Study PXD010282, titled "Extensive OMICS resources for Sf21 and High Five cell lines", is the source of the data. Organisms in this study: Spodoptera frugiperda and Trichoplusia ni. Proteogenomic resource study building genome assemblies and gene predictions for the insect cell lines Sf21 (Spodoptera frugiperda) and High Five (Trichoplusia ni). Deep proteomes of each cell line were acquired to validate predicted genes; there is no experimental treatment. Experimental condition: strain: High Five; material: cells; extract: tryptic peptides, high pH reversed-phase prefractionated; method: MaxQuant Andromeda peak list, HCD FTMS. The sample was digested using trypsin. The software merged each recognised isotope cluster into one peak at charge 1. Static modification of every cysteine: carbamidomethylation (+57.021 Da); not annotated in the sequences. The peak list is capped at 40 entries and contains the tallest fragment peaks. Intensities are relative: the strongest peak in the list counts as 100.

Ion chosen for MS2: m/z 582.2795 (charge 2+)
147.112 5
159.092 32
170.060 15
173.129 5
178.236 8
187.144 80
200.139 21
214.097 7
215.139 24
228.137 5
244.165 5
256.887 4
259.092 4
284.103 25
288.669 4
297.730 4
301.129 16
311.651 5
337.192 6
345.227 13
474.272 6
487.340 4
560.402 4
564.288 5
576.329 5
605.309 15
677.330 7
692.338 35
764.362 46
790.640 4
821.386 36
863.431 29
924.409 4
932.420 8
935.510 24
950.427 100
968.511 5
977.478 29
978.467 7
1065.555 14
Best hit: WNVSCEGLAK
Chance of being right: 99%
Modifications: only the fixed ones; Theoretical neutral mass: 1162.5441 Da; Precursor error: +0.3 ppm; Share of listed intensity explained: 31%; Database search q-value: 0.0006; Protein: Nesprin-1-like isoform X1 (LOC113497210, A0A7E5VVT2); Precursor neutral mass: 1162.544 Da; Order not shown by the fragments: C5-A9
Assignments: y1+ 147.112, imm. W 159.092, y2-H2O+ 200.139, b2-NH3+ 284.103, b2+ 301.129, y6+ 677.330, y7+ 764.362, y8+ 863.431, y9+ 977.478